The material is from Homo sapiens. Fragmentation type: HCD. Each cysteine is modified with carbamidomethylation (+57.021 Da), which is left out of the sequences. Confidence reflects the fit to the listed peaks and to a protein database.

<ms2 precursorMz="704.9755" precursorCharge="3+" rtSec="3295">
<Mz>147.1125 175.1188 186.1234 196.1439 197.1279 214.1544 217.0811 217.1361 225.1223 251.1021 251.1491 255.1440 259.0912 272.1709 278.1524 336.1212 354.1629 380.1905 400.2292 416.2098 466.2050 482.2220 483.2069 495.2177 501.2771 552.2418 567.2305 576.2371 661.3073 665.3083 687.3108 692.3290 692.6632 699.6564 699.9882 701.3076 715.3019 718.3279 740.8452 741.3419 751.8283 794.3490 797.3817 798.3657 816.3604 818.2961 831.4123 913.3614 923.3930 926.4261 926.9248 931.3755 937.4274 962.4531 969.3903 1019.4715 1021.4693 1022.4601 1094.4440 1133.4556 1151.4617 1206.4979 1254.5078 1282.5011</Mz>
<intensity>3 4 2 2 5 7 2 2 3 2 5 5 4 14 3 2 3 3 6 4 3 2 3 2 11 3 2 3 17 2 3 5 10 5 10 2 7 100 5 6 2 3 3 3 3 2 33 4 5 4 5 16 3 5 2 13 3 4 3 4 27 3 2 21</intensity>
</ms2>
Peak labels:
* 175.1188 = y1
* 217.0811 = TD internal
* 251.1491 = b2
* 255.1440 = y2-17
* 272.1709 = y2
* 336.1212 = DGY internal
* 380.1905 = b3
* 400.2292 = y3
* 416.2098 = y7(2+)
* 495.2177 = b4
* 501.2771 = y4
* 552.2418 = b5
* 567.2305 = b10-18(2+)
* 576.2371 = b10(2+)
* 661.3073 = y5
* 687.3108 = a6
* 701.3076 = y6-17
* 715.3019 = b6
* 718.3279 = y6
* 831.4123 = y7
* 913.3614 = b8-18
* 931.3755 = b8
* 962.4531 = y8
* 1019.4715 = y9
* 1094.4440 = b9
* 1133.4556 = b10-18
* 1151.4617 = b10
* 1254.5078 = a11
* 1282.5011 = b11
Leading candidate: LHEDGYTDYGMIGCTQPR, confident
PTMs: only the fixed ones | Formula: C89H133N25O31S2 | Monoisotopic mass: 2111.9041 Da | Precursor mass error: +0.3 ppm | Intensity explained: 71% | Cleavages seen: 15 of 17 | Protein match: Pre-mRNA-splicing factor ATP-dependent RNA helicase PRP16 (DHX38, Q92620) | Residues: 569-586 | Order not fixed by the main ion series: L1-H2, T7-D8